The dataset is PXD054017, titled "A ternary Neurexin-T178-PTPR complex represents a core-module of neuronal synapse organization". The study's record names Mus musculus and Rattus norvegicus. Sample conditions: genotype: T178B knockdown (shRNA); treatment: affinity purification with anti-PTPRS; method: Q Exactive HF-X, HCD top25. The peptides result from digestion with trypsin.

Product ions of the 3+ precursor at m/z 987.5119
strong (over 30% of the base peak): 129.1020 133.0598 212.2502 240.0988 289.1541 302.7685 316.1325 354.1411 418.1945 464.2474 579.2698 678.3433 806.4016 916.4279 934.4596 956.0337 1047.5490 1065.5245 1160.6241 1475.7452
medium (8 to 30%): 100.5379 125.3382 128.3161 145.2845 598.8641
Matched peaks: y4 at 464.2474; y5 at 579.2698; y6 at 678.3433; y7 at 806.4016; y8 at 934.4596; y9 at 1047.5490; y10 at 1160.6241; y12 at 1475.7452; b2 at 289.1541; b3 at 418.1945; b7 at 916.4279
Ranking: {"[Formyl]-FLEQQNQVLQTKWELLQQVDTSTR": 0.40}
Observed mass: 2959.514 Da